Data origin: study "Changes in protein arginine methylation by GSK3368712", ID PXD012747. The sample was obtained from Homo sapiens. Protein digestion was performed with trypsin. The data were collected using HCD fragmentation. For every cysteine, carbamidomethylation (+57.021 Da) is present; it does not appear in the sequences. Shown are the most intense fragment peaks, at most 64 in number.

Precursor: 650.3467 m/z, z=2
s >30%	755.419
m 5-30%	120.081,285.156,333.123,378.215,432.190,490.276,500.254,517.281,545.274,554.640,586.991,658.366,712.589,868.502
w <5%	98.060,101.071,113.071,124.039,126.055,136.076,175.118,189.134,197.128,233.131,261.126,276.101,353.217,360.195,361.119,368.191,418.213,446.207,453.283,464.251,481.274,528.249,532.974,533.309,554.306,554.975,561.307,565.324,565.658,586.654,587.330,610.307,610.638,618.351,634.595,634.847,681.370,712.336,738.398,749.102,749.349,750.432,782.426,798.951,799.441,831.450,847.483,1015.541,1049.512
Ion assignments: 189.134: y1 +R[+14.0157]; 490.276: y4 +PGF; 658.366: y6 +PA; 755.419: y7 +P; 378.215: y7++; 868.502: y8 +L; 1015.541: y9 +M[+15.9949]; 285.156: b3 +VGQ; 432.190: b4 +M[+15.9949]; 545.274: b5 +L; 738.398: y7-NH3; 368.191: b4-CH4SO; 481.274: b5-CH4SO; 528.249: b5-NH3; 517.281: a5; 618.351: prec-CH4SO++; 233.131: internal M[+15.9949]L-CO; 261.126: internal M[+15.9949]L; 276.101: internal QM[+15.9949]; 333.123: internal GQM[+15.9949]; 446.207: internal GQM[+15.9949]L; 101.071: Q immonium; 120.081: F immonium
Assignment: VGQM[+15.9949]LPPAPGFR[+14.0157] (prob. 0.99)
Modified residues: oxidation on M4 and methylation on R12 | Precursor mass error: -1.3 ppm | Explained intensity: 63% | Protein: Protein PAT1 homolog 1 (PATL1, Q86TB9) | Location: 305-316 | Species: Homo sapiens | Observed mass: 1298.679 Da